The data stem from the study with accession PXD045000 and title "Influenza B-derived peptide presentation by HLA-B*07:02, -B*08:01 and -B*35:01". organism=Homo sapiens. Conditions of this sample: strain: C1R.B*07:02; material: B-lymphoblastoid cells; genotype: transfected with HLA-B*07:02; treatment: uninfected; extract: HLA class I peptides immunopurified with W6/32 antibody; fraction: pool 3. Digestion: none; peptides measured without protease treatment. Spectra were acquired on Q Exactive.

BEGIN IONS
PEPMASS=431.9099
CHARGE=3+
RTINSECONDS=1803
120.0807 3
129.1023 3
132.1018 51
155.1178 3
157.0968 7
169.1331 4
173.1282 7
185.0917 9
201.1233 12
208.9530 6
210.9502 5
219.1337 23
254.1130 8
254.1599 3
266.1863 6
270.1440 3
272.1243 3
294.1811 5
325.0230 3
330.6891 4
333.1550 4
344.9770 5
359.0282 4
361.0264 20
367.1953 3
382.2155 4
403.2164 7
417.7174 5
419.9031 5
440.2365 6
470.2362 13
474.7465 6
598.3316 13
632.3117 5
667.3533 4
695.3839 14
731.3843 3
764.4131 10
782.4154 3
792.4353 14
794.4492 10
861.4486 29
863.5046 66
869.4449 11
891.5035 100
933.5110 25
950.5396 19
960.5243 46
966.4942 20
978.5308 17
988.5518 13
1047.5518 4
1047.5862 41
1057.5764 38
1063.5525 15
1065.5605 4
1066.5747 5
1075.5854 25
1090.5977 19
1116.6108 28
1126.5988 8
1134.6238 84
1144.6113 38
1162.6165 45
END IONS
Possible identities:
1. TPRDKPPVPSSL (near certain, 99%)
Mods: none | Elemental formula: C57H96N16O18 | Precursor error: -0.8 ppm | Bond coverage: 8 of 11 | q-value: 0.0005 | Species: Homo sapiens | Order not shown by the fragments: T1-D4
Assigned peaks: 891.50 [b8], 1134.62 [a11], 863.50 [a8], 132.10 [y1], 1162.62 [b11], 1047.59 [a10], 1144.61 [b11-H2O], 1057.58 [b10-H2O], 1075.59 [b10], 219.13 [y2], 695.38 [b6], 792.44 [b7], 988.55 [b9], 470.24 [b4], 598.33 [b5], 201.12 [y2-H2O], 254.11 [int(PSS-H2O)], 403.22 [y4], 294.18 [int(PPV)], 272.12 [int(PSS)]